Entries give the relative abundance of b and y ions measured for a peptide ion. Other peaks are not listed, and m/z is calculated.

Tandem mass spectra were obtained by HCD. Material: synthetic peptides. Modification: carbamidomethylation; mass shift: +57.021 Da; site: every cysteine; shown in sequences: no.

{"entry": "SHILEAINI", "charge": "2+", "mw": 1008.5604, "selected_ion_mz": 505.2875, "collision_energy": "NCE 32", "mzs": [132.102, 225.098, 246.145, 290.658, 326.177, 338.182, 359.229, 382.719, 451.266, 580.309, 651.346, 764.430, 878.473], "intensities": [18, 34, 26, 1, 2, 51, 1, 1, 18, 37, 100, 18, 4], "annotation": ["y1", "b2", "y2", "b5++", "b6++", "b3", "y3", "b7++", "b4", "b5", "b6", "b7", "b8"]}

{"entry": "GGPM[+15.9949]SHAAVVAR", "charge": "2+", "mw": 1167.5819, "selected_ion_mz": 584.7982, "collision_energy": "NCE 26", "mzs": [175.119, 212.103, 246.156, 345.224, 359.138, 362.217, 405.733, 444.293, 446.170, 462.224, 479.250, 515.330, 527.777, 556.287, 583.229, 586.367, 654.266, 723.426, 725.304, 810.458, 824.372, 923.440, 957.493, 994.477], "intensities": [12, 7, 11, 16, 13, 2, 3, 9, 7, 1, 1, 21, 100, 16, 16, 35, 11, 28, 4, 24, 9, 5, 3, 4], "annotation": ["y1", "b3", "y2", "y3", "b4", "y7++", "y8++", "y4", "b5", "b10++", "y9++", "y5", "y10++", "y11++", "b6", "y6", "b7", "y7", "b8", "y8", "b9", "b10", "y9", "b11"]}

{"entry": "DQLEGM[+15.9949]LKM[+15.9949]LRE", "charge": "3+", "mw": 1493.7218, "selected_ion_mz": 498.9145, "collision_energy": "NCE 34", "mzs": [148.060, 244.093, 282.644, 304.162, 346.692, 357.177, 403.234, 417.246, 466.231, 476.751, 505.262, 564.281, 569.783, 626.325, 692.376, 805.460, 952.495, 1009.517], "intensities": [13, 100, 1, 8, 6, 6, 9, 12, 10, 9, 80, 19, 71, 65, 13, 8, 1, 3], "annotation": ["y1", "b2", "y4++", "y2", "y5++", "b3", "y6++", "y3", "b8++", "y7++", "y8++", "y4", "y9++", "y10++", "y5", "y6", "y7", "y8"]}

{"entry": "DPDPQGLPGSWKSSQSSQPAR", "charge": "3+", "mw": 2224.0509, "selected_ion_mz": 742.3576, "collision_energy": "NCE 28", "mzs": [175.119, 213.087, 328.114, 343.209, 425.167, 471.267, 538.278, 553.225, 558.299, 610.247, 631.318, 645.331, 674.834, 703.345, 723.331, 751.871, 773.390, 808.413, 836.924, 860.422, 900.953, 947.454, 949.479, 964.437, 1006.993, 1075.549, 1502.735], "intensities": [3, 17, 30, 6, 3, 1, 4, 5, 3, 3, 2, 7, 3, 5, 17, 100, 4, 6, 26, 6, 5, 15, 53, 1, 9, 3, 4], "annotation": ["y1", "b2", "b3", "y3", "b4", "y4", "y10++", "b5", "y5", "b6", "y11++", "y6", "y12++", "y13++", "b7", "y14++", "y7", "y15++", "y16++", "y8", "y17++", "y9", "y18++", "b10", "y19++", "y10", "y14"]}

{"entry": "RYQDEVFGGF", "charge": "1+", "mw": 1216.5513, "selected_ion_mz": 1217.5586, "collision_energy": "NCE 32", "mzs": [448.230, 563.257, 692.300, 791.368, 938.437, 1052.480], "intensities": [10, 100, 23, 6, 5, 11], "annotation": ["b3", "b4", "b5", "b6", "b7", "b9"]}